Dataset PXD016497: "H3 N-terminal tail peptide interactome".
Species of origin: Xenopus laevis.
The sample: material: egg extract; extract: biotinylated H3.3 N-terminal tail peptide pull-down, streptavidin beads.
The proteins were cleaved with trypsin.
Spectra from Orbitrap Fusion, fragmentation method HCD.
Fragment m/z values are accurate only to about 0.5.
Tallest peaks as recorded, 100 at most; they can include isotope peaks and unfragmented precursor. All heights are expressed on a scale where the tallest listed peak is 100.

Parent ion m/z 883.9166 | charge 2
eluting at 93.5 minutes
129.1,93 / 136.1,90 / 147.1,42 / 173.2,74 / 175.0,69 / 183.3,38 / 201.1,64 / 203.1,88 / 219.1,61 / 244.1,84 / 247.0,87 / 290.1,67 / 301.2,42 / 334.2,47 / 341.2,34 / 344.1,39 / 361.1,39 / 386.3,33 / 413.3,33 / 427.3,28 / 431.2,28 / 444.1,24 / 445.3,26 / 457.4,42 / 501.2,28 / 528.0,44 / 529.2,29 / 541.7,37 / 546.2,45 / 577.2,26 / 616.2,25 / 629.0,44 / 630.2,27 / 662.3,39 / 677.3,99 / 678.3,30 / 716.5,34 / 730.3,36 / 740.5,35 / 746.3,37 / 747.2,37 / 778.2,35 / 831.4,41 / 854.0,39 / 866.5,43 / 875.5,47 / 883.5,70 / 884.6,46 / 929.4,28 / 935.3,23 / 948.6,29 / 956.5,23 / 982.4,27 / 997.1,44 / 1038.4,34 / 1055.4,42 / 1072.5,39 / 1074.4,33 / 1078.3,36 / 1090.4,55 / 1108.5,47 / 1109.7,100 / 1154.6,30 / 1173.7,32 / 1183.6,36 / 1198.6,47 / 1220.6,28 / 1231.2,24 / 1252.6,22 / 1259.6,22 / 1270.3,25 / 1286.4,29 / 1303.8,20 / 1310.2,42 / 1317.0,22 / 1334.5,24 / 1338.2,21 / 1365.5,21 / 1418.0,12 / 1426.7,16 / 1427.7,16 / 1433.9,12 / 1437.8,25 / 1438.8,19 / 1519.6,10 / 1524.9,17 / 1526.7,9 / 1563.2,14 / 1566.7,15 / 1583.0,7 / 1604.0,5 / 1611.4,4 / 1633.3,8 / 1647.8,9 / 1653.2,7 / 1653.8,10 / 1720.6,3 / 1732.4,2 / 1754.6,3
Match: SMAATGNLENTPFVSDL
P(correct): 0.99
Other contenders: none in contention
Calculated mass: 1765.8193 Da | Error: -0.3 ppm | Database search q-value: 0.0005 | Neutral mass: 1765.819 Da
Explained peaks: 247.0 (y2 +DL); 334.2 (y3 +S); 677.3 (y6 +PFV); 778.2 (y7 +T); 219.1 (b2 +SM); 290.1 (b3 +A); 361.1 (b4 +A); 746.3 (b8); 1090.4 (b11 +ENT); 1334.5 (b13 +PF); 1433.9 (b14 +V); 201.1 (b2-H2O); 444.1 (b5-H2O); 501.2 (b6-H2O); 616.2 (b7-NH3); 1072.5 (b11-H2O); 678.3 (y6 13C)